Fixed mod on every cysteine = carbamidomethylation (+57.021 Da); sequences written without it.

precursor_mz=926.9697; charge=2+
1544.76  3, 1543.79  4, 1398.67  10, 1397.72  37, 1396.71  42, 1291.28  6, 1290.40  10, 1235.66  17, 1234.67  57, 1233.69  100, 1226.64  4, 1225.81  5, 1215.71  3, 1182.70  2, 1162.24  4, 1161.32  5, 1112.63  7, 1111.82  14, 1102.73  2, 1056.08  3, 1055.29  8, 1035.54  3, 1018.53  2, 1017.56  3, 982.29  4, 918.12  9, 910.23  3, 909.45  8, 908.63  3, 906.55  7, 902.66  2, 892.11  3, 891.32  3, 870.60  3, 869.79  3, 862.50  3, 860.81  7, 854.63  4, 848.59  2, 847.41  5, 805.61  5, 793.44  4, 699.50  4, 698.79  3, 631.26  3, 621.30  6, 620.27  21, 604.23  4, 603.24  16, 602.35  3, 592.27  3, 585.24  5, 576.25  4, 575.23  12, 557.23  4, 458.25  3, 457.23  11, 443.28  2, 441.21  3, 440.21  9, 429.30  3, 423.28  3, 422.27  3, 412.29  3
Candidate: GGENVYPTEIEQLIYK
Confidence in the match: near certain, 99%
Calculated monoisotopic mass: 1851.9254 Da
Precursor error: -0.3 ppm
Measured neutral mass: 1851.925 Da
Fragment annotation: 423.28 -> y3+; 429.30 -> a5+; 440.21 -> b5-NH3+; 441.21 -> b5-NH3+ 13C; 457.23 -> b5+; 458.25 -> b5+ 13C; 592.27 -> a6+; 602.35 -> b6-H2O+; 603.24 -> b6-NH3+; 604.23 -> b6-NH3+ 13C; 620.27 -> b6+; 621.30 -> b6+ 13C; 793.44 -> y6+; 805.61 -> y13++; 906.55 -> y7+; 918.12 -> precursor-H2O++; 1017.56 -> y8-H2O+; 1035.54 -> y8+; 1215.71 -> y10-H2O+; 1233.69 -> y10+; 1234.67 -> y10+ 13C; 1396.71 -> y11+; 1397.72 -> y11+ 13C; 1543.79 -> b14+; 1544.76 -> b14+ 13C

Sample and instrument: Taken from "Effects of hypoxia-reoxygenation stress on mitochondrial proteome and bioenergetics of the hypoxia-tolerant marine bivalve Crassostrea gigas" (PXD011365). The sample comes from Magallana gigas. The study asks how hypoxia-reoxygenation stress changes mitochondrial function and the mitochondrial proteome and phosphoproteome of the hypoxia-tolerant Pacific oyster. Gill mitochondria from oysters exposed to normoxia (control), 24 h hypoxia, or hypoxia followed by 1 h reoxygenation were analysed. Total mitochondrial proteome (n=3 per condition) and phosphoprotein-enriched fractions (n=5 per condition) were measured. Sample details: material: gill mitochondria; extract: phosphoprotein-enriched mitochondrial proteins. The digest was prepared with trypsin. Low-resolution MS/MS; allow 0.5 m/z on fragment masses.